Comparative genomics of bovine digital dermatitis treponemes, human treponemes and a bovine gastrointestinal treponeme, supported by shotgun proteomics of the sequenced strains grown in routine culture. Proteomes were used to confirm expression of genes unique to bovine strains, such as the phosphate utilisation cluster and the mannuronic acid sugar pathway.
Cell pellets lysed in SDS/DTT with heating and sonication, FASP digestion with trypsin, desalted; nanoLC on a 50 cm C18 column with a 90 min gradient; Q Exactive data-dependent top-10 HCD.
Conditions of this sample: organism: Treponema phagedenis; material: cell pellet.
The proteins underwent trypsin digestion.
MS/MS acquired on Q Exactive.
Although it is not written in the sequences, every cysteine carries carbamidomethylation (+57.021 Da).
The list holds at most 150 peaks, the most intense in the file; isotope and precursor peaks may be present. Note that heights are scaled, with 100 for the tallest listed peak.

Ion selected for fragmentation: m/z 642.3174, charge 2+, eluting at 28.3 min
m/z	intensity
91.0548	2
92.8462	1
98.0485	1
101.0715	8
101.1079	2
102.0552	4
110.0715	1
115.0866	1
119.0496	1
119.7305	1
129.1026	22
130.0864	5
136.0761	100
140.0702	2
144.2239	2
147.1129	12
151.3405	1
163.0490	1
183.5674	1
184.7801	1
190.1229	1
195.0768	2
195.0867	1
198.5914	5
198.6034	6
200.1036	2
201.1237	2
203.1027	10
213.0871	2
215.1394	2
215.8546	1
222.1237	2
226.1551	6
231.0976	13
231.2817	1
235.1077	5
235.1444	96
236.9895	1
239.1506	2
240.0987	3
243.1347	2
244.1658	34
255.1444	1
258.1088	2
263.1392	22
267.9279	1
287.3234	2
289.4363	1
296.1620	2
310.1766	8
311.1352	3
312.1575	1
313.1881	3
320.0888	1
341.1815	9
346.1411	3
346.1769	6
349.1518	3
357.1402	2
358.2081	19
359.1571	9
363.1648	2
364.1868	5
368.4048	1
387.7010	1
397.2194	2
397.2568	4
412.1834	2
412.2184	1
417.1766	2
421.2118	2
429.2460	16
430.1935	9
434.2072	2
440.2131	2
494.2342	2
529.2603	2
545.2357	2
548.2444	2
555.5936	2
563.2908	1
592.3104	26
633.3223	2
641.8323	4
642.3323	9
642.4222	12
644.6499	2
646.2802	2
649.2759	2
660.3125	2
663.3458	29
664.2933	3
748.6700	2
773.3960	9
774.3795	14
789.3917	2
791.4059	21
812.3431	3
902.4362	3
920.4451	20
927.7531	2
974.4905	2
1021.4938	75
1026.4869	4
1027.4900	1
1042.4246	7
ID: YVTEQAYANPK 0.99
Calculated mass: 1282.6194 Da; Precursor error: +0.7 ppm; Explained intensity: 79%; Bond coverage: 9 of 10; Observed mass: 1282.620 Da
Matched peaks:
imm(Q) 101.0715
imm(K) 101.1079
imm(E) 102.0552
y1-H2O 129.1026
y1-NH3 130.0864
imm(Y) 136.0761
y1 147.1129
int QA 200.1036
int VT 201.1237
int TE-CO 203.1027
int TE-H2O 213.0871
y2-H2O 226.1551
int TE 231.0976
int AY 235.1077
a2 235.1444
int EQ-H2O 240.0987
y2 244.1658
int EQ 258.1088
b2 263.1392
y3-NH3 341.1815
b3-H2O 346.1769
int YAN 349.1518
y3 358.2081
int TEQ 359.1571
int QAY 363.1648
b3 364.1868
y4-NH3 412.2184
y4 429.2460
int TEQA 430.1935
int QAYA 434.2072
y5 592.3104
y6 663.3458
y7-NH3 774.3795
y7 791.4059
y8-H2O 902.4362
y8 920.4451
y9 1021.4938